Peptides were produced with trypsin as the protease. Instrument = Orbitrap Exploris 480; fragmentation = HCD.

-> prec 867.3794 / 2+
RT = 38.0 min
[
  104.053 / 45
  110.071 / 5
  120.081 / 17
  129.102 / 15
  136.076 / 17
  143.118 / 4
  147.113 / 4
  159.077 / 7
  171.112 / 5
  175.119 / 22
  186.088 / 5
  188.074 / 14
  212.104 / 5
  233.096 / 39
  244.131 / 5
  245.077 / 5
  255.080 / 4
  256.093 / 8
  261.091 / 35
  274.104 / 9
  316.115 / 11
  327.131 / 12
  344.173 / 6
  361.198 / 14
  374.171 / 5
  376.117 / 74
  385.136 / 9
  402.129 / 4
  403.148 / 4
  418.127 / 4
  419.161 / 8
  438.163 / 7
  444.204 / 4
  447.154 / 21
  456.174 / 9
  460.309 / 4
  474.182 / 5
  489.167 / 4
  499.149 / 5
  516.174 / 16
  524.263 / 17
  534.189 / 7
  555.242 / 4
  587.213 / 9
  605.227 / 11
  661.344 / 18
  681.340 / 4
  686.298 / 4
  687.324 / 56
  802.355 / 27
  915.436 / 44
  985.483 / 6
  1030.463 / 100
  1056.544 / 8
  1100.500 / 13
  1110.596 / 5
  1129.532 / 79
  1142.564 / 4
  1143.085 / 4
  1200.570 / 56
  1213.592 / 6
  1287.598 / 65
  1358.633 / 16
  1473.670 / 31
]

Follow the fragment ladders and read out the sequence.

Precursor: m/z 867.3794; charge: 2+; neutral mass: 1732.744 Da.

y ions, from the C-terminus, starting at water plus a proton (19.018):
y1 175.119: +156.101 = R
y2 361.198: +186.079 = W
y3 524.263: +163.065 = Y
y4 687.324: +163.061 = Y
y5 802.355: +115.031 = D
y6 915.436: +113.081 = L/I
y7 1030.463: +115.027 = D
y8 1129.532: +99.069 = V
y9 1200.570: +71.038 = A
y10 1287.598: +87.028 = S
y11 1358.633: +71.035 = A
y12 1473.670: +115.037 = D
Spacing between the final y ion and MH+: 260.08 = possibly E + M (order not shown)

Beginning at a proton (1.007), read the b ions from the N-terminus:
b2 261.091: +260.084 = possibly E + M (order not shown)
b3 376.117: +115.026 = D
b4 447.154: +71.037 = A
b5 534.189: +87.035 = S
b6 605.227: +71.038 = A

These steps get as far as {260.084}DASAVDLDYYWR, leaving the gaps open. Mass does not tell L from I, so L stands for either.

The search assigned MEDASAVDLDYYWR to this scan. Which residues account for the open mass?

Gap 260.084 -> ME (260.083)
Whole peptide: calculated 1732.740 Da, measured 1732.744.

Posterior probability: 99%
Peak annotations:
  1030.463 y7
  1129.532 y8
  376.117 b3
  1287.598 y10
  1200.570 y9
  687.324 y4
  104.053 M immonium
  915.436 y6
  233.096 a2
  261.091 b2
  1473.670 y12
  802.355 y5
  175.119 y1
  447.154 b4
  136.076 Y immonium
  524.263 y3
  1358.633 y11
  516.174 b5-H2O
  361.198 y2
  327.131 internal-YY
  605.227 b6
  316.115 internal-EDA
  274.104 internal-DAS
  587.213 b6-H2O
  256.093 internal-DAS-H2O
  419.161 a4
  159.077 internal-AS
  534.189 b5
  344.173 y2-NH3
  171.112 internal-AV
  245.077 internal-ED
  143.118 internal-AV-CO
  403.148 internal-EDAS
  555.242 internal-LDYY